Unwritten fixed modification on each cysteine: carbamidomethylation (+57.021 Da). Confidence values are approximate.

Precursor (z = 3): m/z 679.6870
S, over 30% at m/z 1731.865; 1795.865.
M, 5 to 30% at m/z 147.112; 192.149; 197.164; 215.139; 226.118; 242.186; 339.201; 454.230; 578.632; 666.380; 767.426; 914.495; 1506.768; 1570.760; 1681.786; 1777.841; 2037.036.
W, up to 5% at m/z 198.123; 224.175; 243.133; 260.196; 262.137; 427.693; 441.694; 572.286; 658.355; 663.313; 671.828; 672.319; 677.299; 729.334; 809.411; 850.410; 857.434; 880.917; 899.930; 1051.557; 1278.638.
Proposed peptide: KLPQIDGSM(+15.99)HFTASTFLK, probability 0.99
Elemental formula: C92H145N23O27S
Calculated monoisotopic mass: 2036.0401 Da
Mass error: -0.5 ppm
Share of listed intensity explained: 82%
Protein's organism: Flavobacterium johnsoniae
Precursor neutral mass: 2036.039 Da
Order not fixed by the main ion series: K1-L2, P3-Q4, G7-M9, A13-F16
Labelled peaks: 147.11 (y1), 198.12 (internal PQ-CO), 224.18 (b2-H2O), 226.12 (internal PQ), 242.19 (b2), 260.20 (y2), 339.20 (b6-H2O²⁺), 454.23 (internal PQID), 658.36 (precursor-CH4SO³⁺), 663.31 (y12-NH3²⁺), 666.38 (y6), 671.83 (y12²⁺), 729.33 (y13²⁺), 767.43 (y7), 880.92 (b16-NH3²⁺), 914.50 (y8), 1051.56 (y9), 1278.64 (y12-CH4SO), 1570.76 (y14), 1681.79 (y15-NH3), 1731.87 (y16-CH4SO), 1777.84 (b16), 1795.87 (y16), 2037.04 (precursor)

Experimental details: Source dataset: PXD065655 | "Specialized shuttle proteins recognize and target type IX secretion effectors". The sample was taken from Flavobacterium johnsoniae. Conditions of this sample: strain: CJ1827 (streptomycin-resistant derivative of ATCC 17061); material: cell lysate; medium: Casitone Yeast Extract (CYE); extract: anti-GFP co-immunoprecipitation after DSSO cross-linking. Protein digestion was performed with trypsin. Mass spectrometer: Q Exactive Plus. Note that fragments of known charge are reported as if singly charged.